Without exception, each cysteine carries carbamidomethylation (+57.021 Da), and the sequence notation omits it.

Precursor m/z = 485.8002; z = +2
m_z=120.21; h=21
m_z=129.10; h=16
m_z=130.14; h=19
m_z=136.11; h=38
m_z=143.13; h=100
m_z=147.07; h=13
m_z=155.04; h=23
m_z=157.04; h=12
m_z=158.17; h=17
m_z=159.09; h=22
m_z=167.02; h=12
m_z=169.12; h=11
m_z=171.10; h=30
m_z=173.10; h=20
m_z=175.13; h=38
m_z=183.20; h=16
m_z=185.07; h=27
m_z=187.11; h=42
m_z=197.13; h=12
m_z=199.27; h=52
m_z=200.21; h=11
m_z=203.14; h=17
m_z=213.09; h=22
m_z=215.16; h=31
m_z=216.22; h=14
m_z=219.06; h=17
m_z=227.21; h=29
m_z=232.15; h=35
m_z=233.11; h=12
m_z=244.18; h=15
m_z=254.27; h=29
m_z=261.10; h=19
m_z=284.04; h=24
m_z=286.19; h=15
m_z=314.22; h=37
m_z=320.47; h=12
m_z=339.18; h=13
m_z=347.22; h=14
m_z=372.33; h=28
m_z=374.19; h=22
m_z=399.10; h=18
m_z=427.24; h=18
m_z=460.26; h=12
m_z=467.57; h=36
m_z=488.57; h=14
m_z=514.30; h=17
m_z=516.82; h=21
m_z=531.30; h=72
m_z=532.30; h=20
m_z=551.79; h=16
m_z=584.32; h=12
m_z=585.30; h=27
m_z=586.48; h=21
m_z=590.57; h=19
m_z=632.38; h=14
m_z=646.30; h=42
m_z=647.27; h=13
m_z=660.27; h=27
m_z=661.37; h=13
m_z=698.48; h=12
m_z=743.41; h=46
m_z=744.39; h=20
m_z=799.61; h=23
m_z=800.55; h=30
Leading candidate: AVDVVLLNK (highly likely, 90%)
Mods: none; Formula: C44H79N11O13; Error: -0.0 ppm; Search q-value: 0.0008; Protein's organism: Mycolicibacterium smegmatis; Observed mass: 969.586 Da
Peak labels: a2 (143.13), b2 (171.10), y7 (800.55), y3 (374.19), y2 (261.10), y1-H2O (129.10), b3 (286.19), y4(2+) or y2-NH3 (244.18), y1 (147.07)

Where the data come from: The sample analysed here came from Mycolicibacterium smegmatis. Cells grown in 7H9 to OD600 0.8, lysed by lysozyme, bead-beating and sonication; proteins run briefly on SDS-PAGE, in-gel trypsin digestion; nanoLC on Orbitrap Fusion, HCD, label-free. Conditions of this sample: material: whole cells; medium: Middlebrook 7H9; time: mid-exponential phase (OD600 0.8); genotype: wild type. Digestion protease: trypsin. Mass spectrometer: Orbitrap Fusion. Fragment m/z values are accurate only to about 0.5.